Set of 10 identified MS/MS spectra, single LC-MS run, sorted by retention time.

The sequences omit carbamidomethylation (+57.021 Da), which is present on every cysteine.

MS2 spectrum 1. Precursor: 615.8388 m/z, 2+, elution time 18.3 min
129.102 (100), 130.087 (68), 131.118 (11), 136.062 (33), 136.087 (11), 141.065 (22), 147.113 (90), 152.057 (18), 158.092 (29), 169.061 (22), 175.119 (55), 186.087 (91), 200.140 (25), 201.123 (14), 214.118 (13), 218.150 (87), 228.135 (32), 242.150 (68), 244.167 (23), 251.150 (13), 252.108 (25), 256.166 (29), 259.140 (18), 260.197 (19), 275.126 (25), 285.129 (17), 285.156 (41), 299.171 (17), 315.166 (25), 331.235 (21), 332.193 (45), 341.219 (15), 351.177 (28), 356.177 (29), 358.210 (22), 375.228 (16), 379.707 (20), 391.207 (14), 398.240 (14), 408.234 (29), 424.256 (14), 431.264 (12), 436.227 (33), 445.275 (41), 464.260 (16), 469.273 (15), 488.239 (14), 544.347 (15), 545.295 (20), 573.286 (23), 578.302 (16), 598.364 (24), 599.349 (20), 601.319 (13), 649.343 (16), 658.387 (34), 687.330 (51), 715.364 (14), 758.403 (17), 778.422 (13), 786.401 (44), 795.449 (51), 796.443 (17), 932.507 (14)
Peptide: ANIHHNVLNAK
ID confidence: 99%
Next best: n/a
Calculated mass: 1229.6629 Da | Intensity explained: 64% | Species: Proteus mirabilis | Order not shown by the fragments: A1-N2
Peak identities:
129.102 100 y1-18
130.087 68 y1-17
131.118 11 none
136.062 33 none
136.087 11 none
141.065 22 none
147.113 90 y1
152.057 18 none
158.092 29 a2
169.061 22 b2-17
175.119 55 none
186.087 91 b2
200.140 25 y2-18
201.123 14 y2-17
214.118 13 int NV
218.150 87 y2
228.135 32 int NI
242.150 68 none
244.167 23 none
251.150 13 int IH
252.108 25 int HN
256.166 29 none
259.140 18 none
260.197 19 none
275.126 25 int HH
285.129 17 none
285.156 41 none
299.171 17 b3
315.166 25 y3-17
331.235 21 none
332.193 45 y3
341.219 15 none
351.177 28 int HNV
356.177 29 none
358.210 22 none
375.228 16 none
379.707 20 none
391.207 14 none
398.240 14 int VLNA
408.234 29 a4
424.256 14 none
431.264 12 none
436.227 33 b4
445.275 41 y4
464.260 16 int HNVL
469.273 15 none
488.239 14 int HHNV
544.347 15 y5
545.295 20 a5
573.286 23 b5
578.302 16 none
598.364 24 none
599.349 20 none
601.319 13 none
649.343 16 none
658.387 34 y6
687.330 51 b6
715.364 14 none
758.403 17 a7
778.422 13 y7-17
786.401 44 b7
795.449 51 y7
796.443 17 none
932.507 14 y8

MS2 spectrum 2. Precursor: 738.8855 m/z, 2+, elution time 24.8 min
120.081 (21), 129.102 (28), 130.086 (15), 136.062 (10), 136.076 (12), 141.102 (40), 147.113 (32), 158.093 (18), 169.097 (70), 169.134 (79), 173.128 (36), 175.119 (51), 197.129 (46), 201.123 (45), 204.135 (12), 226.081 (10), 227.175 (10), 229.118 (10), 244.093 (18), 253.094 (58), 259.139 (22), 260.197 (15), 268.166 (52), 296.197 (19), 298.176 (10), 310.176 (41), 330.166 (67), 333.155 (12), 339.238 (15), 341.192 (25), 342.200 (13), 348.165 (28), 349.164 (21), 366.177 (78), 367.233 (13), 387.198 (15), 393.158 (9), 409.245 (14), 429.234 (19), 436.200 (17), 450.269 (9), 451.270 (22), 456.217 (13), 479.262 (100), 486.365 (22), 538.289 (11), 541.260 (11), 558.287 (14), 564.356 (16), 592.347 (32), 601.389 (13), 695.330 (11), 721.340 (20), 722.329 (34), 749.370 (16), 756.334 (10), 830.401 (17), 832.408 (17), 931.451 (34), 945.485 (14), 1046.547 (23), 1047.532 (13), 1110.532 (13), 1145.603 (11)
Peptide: APVVTIM[Oxidation]GHVDHGK
ID confidence: 99%
Next best: n/a
Calculated mass: 1475.7555 Da | Intensity explained: 30% | Species: Proteus mirabilis | Order not shown by the fragments: A1-P2, T5-M7, G8-V10
Peak identities:
120.081 21 none
129.102 28 y1-18
130.086 15 y1-17
136.062 10 none
136.076 12 none
141.102 40 a2
147.113 32 y1
158.093 18 none
169.097 70 b2
169.134 79 none
173.128 36 none
175.119 51 none
197.129 46 none
201.123 45 none
204.135 12 y2
226.081 10 none
227.175 10 none
229.118 10 none
244.093 18 none
253.094 58 none
259.139 22 none
260.197 15 none
268.166 52 b3
296.197 19 int PVV
298.176 10 none
310.176 41 none
330.166 67 none
333.155 12 none
339.238 15 a4
341.192 25 y3
342.200 13 none
348.165 28 none
349.164 21 none
366.177 78 y7-18^2
367.233 13 b4
387.198 15 none
393.158 9 none
409.245 14 none
429.234 19 none
436.200 17 none
450.269 9 b5-18
451.270 22 none
456.217 13 y4
479.262 100 none
486.365 22 none
538.289 11 none
541.260 11 none
558.287 14 none
564.356 16 none
592.347 32 none
601.389 13 none
695.330 11 none
721.340 20 none
722.329 34 none
749.370 16 y7
756.334 10 none
830.401 17 none
832.408 17 y8-64
931.451 34 none
945.485 14 y9-64
1046.547 23 none
1047.532 13 none
1110.532 13 y10
1145.603 11 y11-64

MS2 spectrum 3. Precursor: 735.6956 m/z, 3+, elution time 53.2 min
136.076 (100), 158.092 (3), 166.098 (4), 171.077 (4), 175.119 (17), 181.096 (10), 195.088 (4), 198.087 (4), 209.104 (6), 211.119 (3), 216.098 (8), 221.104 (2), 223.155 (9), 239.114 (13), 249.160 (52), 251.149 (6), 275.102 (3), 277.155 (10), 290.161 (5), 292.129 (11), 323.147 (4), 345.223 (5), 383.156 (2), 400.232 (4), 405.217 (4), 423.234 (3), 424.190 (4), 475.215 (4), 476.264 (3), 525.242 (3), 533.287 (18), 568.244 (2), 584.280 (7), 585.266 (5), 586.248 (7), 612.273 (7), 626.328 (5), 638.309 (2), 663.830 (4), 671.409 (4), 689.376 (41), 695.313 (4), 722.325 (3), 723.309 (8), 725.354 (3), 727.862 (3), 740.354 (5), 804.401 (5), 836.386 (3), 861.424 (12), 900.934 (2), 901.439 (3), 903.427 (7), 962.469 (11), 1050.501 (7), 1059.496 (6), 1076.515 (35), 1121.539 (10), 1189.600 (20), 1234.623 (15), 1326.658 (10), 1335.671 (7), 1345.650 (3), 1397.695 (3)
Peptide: IYQSTTNAHINTGDGVGMAVR
ID confidence: 99%
Next best: n/a
Calculated mass: 2204.0644 Da | Intensity explained: 70% | Species: Proteus mirabilis | Order not shown by the fragments: I1-Y2, S4-N7, G15-V16, A19-V20
Peak identities:
136.076 100 imm Y
158.092 3 y1-17
166.098 4 none
171.077 4 none
175.119 17 y1
181.096 10 none
195.088 4 none
198.087 4 int QS-18
209.104 6 int AH
211.119 3 none
216.098 8 int QS
221.104 2 none
223.155 9 int HI-28
239.114 13 none
249.160 52 a2
251.149 6 int HI
275.102 3 none
277.155 10 b2
290.161 5 none
292.129 11 int YQ
323.147 4 int NAH
345.223 5 y3
383.156 2 none
400.232 4 none
405.217 4 b3
423.234 3 none
424.190 4 int TNAH
475.215 4 b4-17
476.264 3 y4
525.242 3 none
533.287 18 y5
568.244 2 none
584.280 7 none
585.266 5 none
586.248 7 none
612.273 7 none
626.328 5 none
638.309 2 none
663.830 4 y13^2
671.409 4 none
689.376 41 y7
695.313 4 none
722.325 3 none
723.309 8 none
725.354 3 none
727.862 3 none
740.354 5 none
804.401 5 y8
836.386 3 none
861.424 12 y9
900.934 2 y18^2
901.439 3 y18^2 iso1
903.427 7 none
962.469 11 y10
1050.501 7 none
1059.496 6 y11-17
1076.515 35 y11
1121.539 10 none
1189.600 20 y12
1234.623 15 none
1326.658 10 y13
1335.671 7 none
1345.650 3 none
1397.695 3 y14

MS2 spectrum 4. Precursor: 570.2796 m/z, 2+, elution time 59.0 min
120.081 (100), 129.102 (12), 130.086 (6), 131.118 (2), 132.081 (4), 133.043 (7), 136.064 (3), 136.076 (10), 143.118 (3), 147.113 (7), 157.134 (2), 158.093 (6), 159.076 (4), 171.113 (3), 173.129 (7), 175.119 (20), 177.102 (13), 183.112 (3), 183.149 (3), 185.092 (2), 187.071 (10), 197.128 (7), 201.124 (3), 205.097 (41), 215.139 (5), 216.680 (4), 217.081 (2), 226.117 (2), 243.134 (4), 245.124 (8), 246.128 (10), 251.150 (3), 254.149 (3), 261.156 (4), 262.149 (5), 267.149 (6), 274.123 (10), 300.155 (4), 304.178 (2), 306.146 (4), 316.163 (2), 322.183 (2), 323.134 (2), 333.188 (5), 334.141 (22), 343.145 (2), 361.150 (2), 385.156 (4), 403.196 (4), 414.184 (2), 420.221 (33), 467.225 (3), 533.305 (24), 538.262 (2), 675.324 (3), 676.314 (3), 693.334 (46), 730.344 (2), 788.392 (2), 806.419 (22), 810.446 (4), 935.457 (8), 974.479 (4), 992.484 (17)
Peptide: FGELCISASR
ID confidence: 99%
Next best: n/a
Calculated mass: 1138.5441 Da | Intensity explained: 79% | Species: Proteus mirabilis | Order not shown by the fragments: none
Peak identities:
120.081 100 imm F
129.102 12 none
130.086 6 none
131.118 2 none
132.081 4 none
133.043 7 imm C(cam)
136.064 3 none
136.076 10 none
143.118 3 none
147.113 7 none
157.134 2 none
158.093 6 y1-17
159.076 4 int SA
171.113 3 none
173.129 7 int IS-28
175.119 20 y1
177.102 13 a2
183.112 3 int IS-18
183.149 3 none
185.092 2 none
187.071 10 int GE
197.128 7 none
201.124 3 int IS
205.097 41 b2
215.139 5 int EL-28
216.680 4 none
217.081 2 none
226.117 2 none
243.134 4 int EL
245.124 8 y2-17
246.128 10 int LC-28
251.150 3 none
254.149 3 none
261.156 4 none
262.149 5 y2
267.149 6 none
274.123 10 int LC
300.155 4 int GEL
304.178 2 none
306.146 4 a3
316.163 2 y3-17
322.183 2 none
323.134 2 none
333.188 5 y3
334.141 22 b3
343.145 2 none
361.150 2 none
385.156 4 none
403.196 4 y4-17
414.184 2 none
420.221 33 y4
467.225 3 none
533.305 24 y5
538.262 2 none
675.324 3 y6-18
676.314 3 y6-17
693.334 46 y6
730.344 2 none
788.392 2 none
806.419 22 y7
810.446 4 none
935.457 8 y8
974.479 4 y9-18
992.484 17 y9

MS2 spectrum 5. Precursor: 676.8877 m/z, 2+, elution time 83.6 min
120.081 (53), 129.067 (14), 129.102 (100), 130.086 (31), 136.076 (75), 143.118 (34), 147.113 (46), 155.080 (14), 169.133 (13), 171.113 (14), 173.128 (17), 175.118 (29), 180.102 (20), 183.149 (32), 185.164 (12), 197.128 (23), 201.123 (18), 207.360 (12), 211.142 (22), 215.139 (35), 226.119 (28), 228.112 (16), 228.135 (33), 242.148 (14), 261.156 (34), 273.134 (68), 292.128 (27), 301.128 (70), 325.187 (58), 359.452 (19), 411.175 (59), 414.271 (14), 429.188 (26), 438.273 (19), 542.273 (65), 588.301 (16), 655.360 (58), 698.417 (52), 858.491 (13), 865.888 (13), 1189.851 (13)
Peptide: HYQLIPINLNK
ID confidence: 99%
Next best: n/a
Calculated mass: 1351.7612 Da | Intensity explained: 67% | Species: Proteus mirabilis | Order not shown by the fragments: H1-Y2, P6-L9
Peak identities:
120.081 53 none
129.067 14 none
129.102 100 y1-18
130.086 31 y1-17
136.076 75 imm Y
143.118 34 none
147.113 46 y1
155.080 14 none
169.133 13 none
171.113 14 none
173.128 17 none
175.118 29 none
180.102 20 none
183.149 32 int IP-28
185.164 12 none
197.128 23 none
201.123 18 none
207.360 12 none
211.142 22 int IP
215.139 35 none
226.119 28 none
228.112 16 none
228.135 33 int IN
242.148 14 int QL
261.156 34 y2
273.134 68 a2
292.128 27 int YQ
301.128 70 b2
325.187 58 int PIN
359.452 19 none
411.175 59 b3-18
414.271 14 none
429.188 26 b3
438.273 19 int IPIN
542.273 65 b4
588.301 16 none
655.360 58 b5
698.417 52 y6
858.491 13 none
865.888 13 none
1189.851 13 none

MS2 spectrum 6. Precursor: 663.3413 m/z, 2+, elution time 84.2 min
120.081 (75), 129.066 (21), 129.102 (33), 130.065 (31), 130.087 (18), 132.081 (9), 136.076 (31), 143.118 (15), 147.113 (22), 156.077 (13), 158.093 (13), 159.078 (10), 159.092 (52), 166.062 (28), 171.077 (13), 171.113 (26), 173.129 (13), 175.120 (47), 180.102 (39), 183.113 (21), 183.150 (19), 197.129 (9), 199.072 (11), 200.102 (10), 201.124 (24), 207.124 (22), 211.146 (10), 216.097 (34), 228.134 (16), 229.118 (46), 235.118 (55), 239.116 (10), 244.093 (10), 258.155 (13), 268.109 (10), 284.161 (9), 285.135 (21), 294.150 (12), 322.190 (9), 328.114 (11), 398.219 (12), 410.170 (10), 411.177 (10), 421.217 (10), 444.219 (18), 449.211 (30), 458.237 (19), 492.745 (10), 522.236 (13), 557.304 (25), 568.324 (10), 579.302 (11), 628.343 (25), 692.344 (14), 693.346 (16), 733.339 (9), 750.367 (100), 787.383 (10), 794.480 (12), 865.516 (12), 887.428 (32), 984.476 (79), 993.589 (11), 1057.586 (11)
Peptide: IDIPHGNAWFR
ID confidence: 99%
Next best: n/a
Calculated mass: 1324.6677 Da | Intensity explained: 39% | Species: Proteus mirabilis | Order not shown by the fragments: I1-D2, A8-W9
Peak identities:
120.081 75 imm F
129.066 21 none
129.102 33 none
130.065 31 none
130.087 18 none
132.081 9 none
136.076 31 none
143.118 15 none
147.113 22 none
156.077 13 none
158.093 13 y1-17
159.078 10 none
159.092 52 imm W
166.062 28 none
171.077 13 none
171.113 26 none
173.129 13 none
175.120 47 y1
180.102 39 none
183.113 21 none
183.150 19 none
197.129 9 none
199.072 11 none
200.102 10 none
201.124 24 a2
207.124 22 none
211.146 10 none
216.097 34 none
228.134 16 none
229.118 46 b2
235.118 55 none
239.116 10 none
244.093 10 none
258.155 13 none
268.109 10 none
284.161 9 none
285.135 21 none
294.150 12 none
322.190 9 y2
328.114 11 none
398.219 12 none
410.170 10 none
411.177 10 none
421.217 10 none
444.219 18 y7^2
449.211 30 none
458.237 19 none
492.745 10 y8^2
522.236 13 none
557.304 25 none
568.324 10 none
579.302 11 y4
628.343 25 none
692.344 14 none
693.346 16 y5
733.339 9 y6-17
750.367 100 y6
787.383 10 none
794.480 12 none
865.516 12 none
887.428 32 y7
984.476 79 y8
993.589 11 none
1057.586 11 none

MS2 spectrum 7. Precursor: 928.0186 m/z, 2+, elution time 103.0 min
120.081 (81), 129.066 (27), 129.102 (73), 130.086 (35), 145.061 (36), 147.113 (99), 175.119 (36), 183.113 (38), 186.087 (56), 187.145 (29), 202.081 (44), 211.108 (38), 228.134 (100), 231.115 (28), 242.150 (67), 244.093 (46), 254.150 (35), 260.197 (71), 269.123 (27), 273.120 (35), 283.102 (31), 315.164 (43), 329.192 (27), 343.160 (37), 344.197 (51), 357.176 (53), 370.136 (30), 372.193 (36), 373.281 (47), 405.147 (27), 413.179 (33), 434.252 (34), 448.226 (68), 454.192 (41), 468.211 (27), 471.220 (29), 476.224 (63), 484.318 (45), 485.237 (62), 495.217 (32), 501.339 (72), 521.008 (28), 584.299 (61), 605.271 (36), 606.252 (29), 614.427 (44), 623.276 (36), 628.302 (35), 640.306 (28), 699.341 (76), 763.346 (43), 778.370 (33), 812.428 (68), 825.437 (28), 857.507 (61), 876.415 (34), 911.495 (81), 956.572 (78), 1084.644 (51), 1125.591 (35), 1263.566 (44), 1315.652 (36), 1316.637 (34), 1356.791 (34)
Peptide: LNSGQGTIQVNEIQIIK
ID confidence: 99%
Next best: n/a
Calculated mass: 1854.0211 Da | Intensity explained: 39% | Species: Proteus mirabilis | Order not shown by the fragments: L1-N2, Q5-I8, N11-E12
Peak identities:
120.081 81 none
129.066 27 none
129.102 73 y1-18
130.086 35 y1-17
145.061 36 none
147.113 99 y1
175.119 36 none
183.113 38 none
186.087 56 none
187.145 29 none
202.081 44 none
211.108 38 b2-17
228.134 100 b2
231.115 28 none
242.150 67 none
244.093 46 none
254.150 35 none
260.197 71 y2
269.123 27 none
273.120 35 int SGQ
283.102 31 none
315.164 43 b3
329.192 27 none
343.160 37 int VNE
344.197 51 none
357.176 53 int NEI
370.136 30 none
372.193 36 b4
373.281 47 y3
405.147 27 none
413.179 33 none
434.252 34 none
448.226 68 none
454.192 41 none
468.211 27 none
471.220 29 int QVNE
476.224 63 none
484.318 45 y4-17
485.237 62 int NEIQ
495.217 32 none
501.339 72 y4
521.008 28 none
584.299 61 none
605.271 36 none
606.252 29 none
614.427 44 y5
623.276 36 none
628.302 35 none
640.306 28 b7-18
699.341 76 none
763.346 43 none
778.370 33 none
812.428 68 none
825.437 28 none
857.507 61 y7
876.415 34 none
911.495 81 none
956.572 78 y8
1084.644 51 y9
1125.591 35 none
1263.566 44 none
1315.652 36 none
1316.637 34 none
1356.791 34 none

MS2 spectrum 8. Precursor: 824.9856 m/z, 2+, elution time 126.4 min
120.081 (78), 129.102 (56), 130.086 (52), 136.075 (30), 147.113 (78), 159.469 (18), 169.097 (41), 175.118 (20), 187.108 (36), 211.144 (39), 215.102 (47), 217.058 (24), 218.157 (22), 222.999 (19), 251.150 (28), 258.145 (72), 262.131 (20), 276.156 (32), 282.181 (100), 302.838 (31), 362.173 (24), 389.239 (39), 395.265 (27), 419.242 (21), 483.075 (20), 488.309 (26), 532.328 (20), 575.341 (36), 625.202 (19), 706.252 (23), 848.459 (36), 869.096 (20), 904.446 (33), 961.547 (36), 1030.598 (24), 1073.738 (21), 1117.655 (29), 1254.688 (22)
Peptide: LPALHSTQLLSVLEK
ID confidence: 99%
Next best: n/a
Calculated mass: 1647.9560 Da | Intensity explained: 64% | Species: Proteus mirabilis | Order not shown by the fragments: L1-P2, T7-Q8
Peak identities:
120.081 78 none
129.102 56 y1-18
130.086 52 y1-17
136.075 30 none
147.113 78 y1
159.469 18 none
169.097 41 int PA
175.118 20 none
187.108 36 int SV
211.144 39 b2
215.102 47 none
217.058 24 none
218.157 22 none
222.999 19 none
251.150 28 int LH
258.145 72 y2-18
262.131 20 none
276.156 32 y2
282.181 100 b3
302.838 31 none
362.173 24 none
389.239 39 y3
395.265 27 b4
419.242 21 int PALH
483.075 20 none
488.309 26 y4
532.328 20 b5
575.341 36 y5
625.202 19 none
706.252 23 none
848.459 36 b8
869.096 20 none
904.446 33 none
961.547 36 b9
1030.598 24 y9
1073.738 21 none
1117.655 29 y10
1254.688 22 y11

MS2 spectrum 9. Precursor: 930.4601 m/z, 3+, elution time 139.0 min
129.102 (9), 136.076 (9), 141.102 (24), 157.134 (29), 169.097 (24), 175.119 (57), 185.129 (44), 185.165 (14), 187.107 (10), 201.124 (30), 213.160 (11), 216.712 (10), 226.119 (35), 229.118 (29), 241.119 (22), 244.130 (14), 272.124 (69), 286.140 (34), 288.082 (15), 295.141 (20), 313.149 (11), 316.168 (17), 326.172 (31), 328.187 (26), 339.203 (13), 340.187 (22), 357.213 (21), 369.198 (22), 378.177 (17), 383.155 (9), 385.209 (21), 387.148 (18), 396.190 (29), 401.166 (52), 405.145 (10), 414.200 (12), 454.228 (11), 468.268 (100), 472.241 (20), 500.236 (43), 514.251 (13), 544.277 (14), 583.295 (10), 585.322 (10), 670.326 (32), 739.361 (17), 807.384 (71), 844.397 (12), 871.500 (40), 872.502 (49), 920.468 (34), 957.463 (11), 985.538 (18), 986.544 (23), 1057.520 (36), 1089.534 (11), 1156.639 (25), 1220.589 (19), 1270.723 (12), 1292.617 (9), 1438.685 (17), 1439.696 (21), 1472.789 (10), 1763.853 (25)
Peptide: GDVIDLPAGSTPLDFAYHIHSDVGHR
ID confidence: 99%
Next best: n/a
Calculated mass: 2788.3569 Da | Intensity explained: 53% | Species: Proteus mirabilis | Order not shown by the fragments: G1-V3, L6-T11, P12-D14, F15-A16, G24-H25
Peak identities:
129.102 9 none
136.076 9 imm Y
141.102 24 none
157.134 29 none
169.097 24 none
175.119 57 y1
185.129 44 none
185.165 14 none
187.107 10 none
201.124 30 none
213.160 11 none
216.712 10 none
226.119 35 int PAG
229.118 29 none
241.119 22 none
244.130 14 a3
272.124 69 b3
286.140 34 int STP
288.082 15 none
295.141 20 none
313.149 11 int PAGS
316.168 17 none
326.172 31 int DLP
328.187 26 int DVI
339.203 13 int LPAG
340.187 22 none
357.213 21 a4
369.198 22 y3
378.177 17 none
383.155 9 none
385.209 21 b4
387.148 18 none
396.190 29 none
401.166 52 none
405.145 10 none
414.200 12 int PAGST
454.228 11 none
468.268 100 y4
472.241 20 a5
500.236 43 b5
514.251 13 none
544.277 14 int PLDFA
583.295 10 y5
585.322 10 none
670.326 32 y6
739.361 17 none
807.384 71 y7
844.397 12 none
871.500 40 none
872.502 49 none
920.468 34 y8
957.463 11 none
985.538 18 none
986.544 23 none
1057.520 36 y9
1089.534 11 none
1156.639 25 none
1220.589 19 y10
1270.723 12 none
1292.617 9 none
1438.685 17 y12
1439.696 21 y12 iso1
1472.789 10 none
1763.853 25 y15

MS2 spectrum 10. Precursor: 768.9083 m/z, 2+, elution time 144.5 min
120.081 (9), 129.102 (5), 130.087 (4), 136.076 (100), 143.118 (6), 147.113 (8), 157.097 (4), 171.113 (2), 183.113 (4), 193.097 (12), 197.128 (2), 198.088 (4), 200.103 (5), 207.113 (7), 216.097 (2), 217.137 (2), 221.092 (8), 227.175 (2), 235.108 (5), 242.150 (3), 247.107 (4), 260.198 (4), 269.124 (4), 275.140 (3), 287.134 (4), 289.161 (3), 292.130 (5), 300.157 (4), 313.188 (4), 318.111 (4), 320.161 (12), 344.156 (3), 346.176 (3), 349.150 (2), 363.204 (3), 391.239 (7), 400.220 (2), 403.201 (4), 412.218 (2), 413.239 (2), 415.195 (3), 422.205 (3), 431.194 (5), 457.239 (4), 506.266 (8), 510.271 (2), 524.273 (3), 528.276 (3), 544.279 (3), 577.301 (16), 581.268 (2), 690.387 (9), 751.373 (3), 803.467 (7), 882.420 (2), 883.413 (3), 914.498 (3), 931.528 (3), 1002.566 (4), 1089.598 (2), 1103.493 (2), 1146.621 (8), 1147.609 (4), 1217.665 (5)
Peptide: VGYAGSAQLIADMIK
ID confidence: 99%
Next best: n/a
Calculated mass: 1535.8018 Da | Intensity explained: 78% | Species: Proteus mirabilis | Order not shown by the fragments: V1-G2
Peak identities:
120.081 9 none
129.102 5 a2
130.087 4 y1-17
136.076 100 imm Y
143.118 6 none
147.113 8 y1
157.097 4 b2
171.113 2 none
183.113 4 none
193.097 12 int GY-28
197.128 2 none
198.088 4 int AGS-18
200.103 5 int AQ
207.113 7 int YA-28
216.097 2 int AGS
217.137 2 none
221.092 8 int GY
227.175 2 int LI
235.108 5 int YA
242.150 3 int QL
247.107 4 none
260.198 4 y2
269.124 4 int SAQ-18
275.140 3 none
287.134 4 int SAQ
289.161 3 none
292.130 5 int GYA
300.157 4 int IAD
313.188 4 int AQL
318.111 4 int ADM
320.161 12 b3
344.156 3 int GSAQ
346.176 3 none
349.150 2 int GYAG
363.204 3 none
391.239 7 y3
400.220 2 int SAQL
403.201 4 none
412.218 2 none
413.239 2 int LIAD
415.195 3 none
422.205 3 none
431.194 5 int IADM
457.239 4 none
506.266 8 y4
510.271 2 none
524.273 3 none
528.276 3 none
544.279 3 none
577.301 16 y5
581.268 2 none
690.387 9 y6
751.373 3 none
803.467 7 y7
882.420 2 none
883.413 3 none
914.498 3 y8-17
931.528 3 y8
1002.566 4 y9
1089.598 2 y10
1103.493 2 none
1146.621 8 y11
1147.609 4 none
1217.665 5 y12

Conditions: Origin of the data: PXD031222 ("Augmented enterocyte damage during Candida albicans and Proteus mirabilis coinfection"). The study covers Candida albicans and Proteus mirabilis HI4320. The sample: strain: HI4320; medium: KBM cell culture medium; treatment: none (unconditioned medium); time: 5 h. Proteins were digested with trypsin. Instrument of acquisition: Q Exactive HF.